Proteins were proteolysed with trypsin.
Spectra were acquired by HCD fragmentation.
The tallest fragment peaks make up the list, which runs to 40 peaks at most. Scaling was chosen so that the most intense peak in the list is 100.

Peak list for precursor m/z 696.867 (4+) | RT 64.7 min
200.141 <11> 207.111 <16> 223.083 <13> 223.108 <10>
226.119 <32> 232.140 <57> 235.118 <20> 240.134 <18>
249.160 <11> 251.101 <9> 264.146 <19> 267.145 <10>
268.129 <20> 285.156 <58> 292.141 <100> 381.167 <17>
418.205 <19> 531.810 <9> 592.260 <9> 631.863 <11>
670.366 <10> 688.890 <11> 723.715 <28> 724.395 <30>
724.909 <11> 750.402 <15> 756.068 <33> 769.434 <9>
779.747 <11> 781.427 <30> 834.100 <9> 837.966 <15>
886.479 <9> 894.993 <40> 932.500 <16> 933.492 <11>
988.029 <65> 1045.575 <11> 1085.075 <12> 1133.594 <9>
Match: NGIYAPH[+57.0215]WNINANSLLYVIRGEGR
Estimated probability: 90%
Elemental formula: C125H190N38O35 | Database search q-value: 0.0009 | Precursor neutral mass: 2783.439 Da | Stretches of unproven order: N1-I3, S14-L15, L16-R20, G21-E22, G23-R24
Ions assigned:
200.141 <11> [?] 207.111 <16> [?] 223.083 <13> [?] 223.108 <10> [?]
226.119 <32> [?] 232.140 <57> [y(2)] 235.118 <20> [?] 240.134 <18> [?]
249.160 <11> [?] 251.101 <9> [?] 264.146 <19> [internal PH[+57.0215]-CO] 267.145 <10> [b(3)-H2O]
268.129 <20> [b(3)-NH3] 285.156 <58> [b(3)] 292.141 <100> [internal PH[+57.0215]] 381.167 <17> [internal H[+57.0215]W]
418.205 <19> [y(4)] 531.810 <9> [y(9) 2+] 592.260 <9> [internal PH[+57.0215]WN] 631.863 <11> [y(11) 2+]
670.366 <10> [y(6)-NH3] 688.890 <11> [y(12) 2+] 723.715 <28> [y(18) 3+] 724.395 <30> [y(13) 2+]
724.909 <11> [?] 750.402 <15> [?] 756.068 <33> [y(19) 3+] 769.434 <9> [y(7)-NH3]
779.747 <11> [y(20) 3+] 781.427 <30> [y(14) 2+] 834.100 <9> [y(21) 3+] 837.966 <15> [y(15) 2+]
886.479 <9> [y(16)-NH3 2+] 894.993 <40> [y(16) 2+] 932.500 <16> [y(8)-NH3] 933.492 <11> [?]
988.029 <65> [y(17) 2+] 1045.575 <11> [y(9)-NH3] 1085.075 <12> [y(18) 2+] 1133.594 <9> [y(19) 2+]